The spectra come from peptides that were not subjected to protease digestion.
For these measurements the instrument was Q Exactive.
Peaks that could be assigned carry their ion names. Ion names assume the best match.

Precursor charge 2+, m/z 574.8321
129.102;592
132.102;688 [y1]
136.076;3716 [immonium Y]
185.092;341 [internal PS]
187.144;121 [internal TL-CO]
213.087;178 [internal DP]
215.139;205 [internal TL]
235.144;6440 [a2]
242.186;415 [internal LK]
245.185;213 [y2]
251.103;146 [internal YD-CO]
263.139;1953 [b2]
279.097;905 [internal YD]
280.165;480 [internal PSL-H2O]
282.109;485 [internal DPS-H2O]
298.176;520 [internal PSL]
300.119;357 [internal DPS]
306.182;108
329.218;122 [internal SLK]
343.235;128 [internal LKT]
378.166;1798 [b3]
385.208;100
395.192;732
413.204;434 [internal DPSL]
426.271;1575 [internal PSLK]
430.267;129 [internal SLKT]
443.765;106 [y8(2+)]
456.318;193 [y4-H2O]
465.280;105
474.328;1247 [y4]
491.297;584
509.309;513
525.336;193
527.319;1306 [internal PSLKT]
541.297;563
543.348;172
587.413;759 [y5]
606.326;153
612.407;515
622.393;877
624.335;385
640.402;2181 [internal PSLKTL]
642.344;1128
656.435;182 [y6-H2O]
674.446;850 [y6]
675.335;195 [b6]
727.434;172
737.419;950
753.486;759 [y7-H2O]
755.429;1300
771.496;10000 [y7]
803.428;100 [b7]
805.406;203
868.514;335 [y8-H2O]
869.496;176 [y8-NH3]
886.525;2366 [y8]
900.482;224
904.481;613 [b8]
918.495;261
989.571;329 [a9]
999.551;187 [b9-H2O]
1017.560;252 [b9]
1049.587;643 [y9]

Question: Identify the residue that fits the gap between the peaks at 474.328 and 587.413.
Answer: With a residue mass of 113.084, leucine or isoleucine (L/I) matches the gap of 113.085.

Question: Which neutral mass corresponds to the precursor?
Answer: 1147.650 Da. Working: subtract the proton mass 1.00728 from the m/z, then multiply by 2.

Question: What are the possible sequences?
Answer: VYDPSLKTLL (very strong, 99%)

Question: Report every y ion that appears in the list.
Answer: y1, y2, y4, y5, y6, y7, y8 and y9.

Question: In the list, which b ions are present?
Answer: b2, b3, b6, b7, b8 and b9.

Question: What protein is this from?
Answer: Metastasis-associated protein MTA3 (MTA3, Q9BTC8), residues 135 to 144.

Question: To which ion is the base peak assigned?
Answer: That peak, m/z 771.496, is y7: the last 7 residues (PSLKTLL), charge 1+.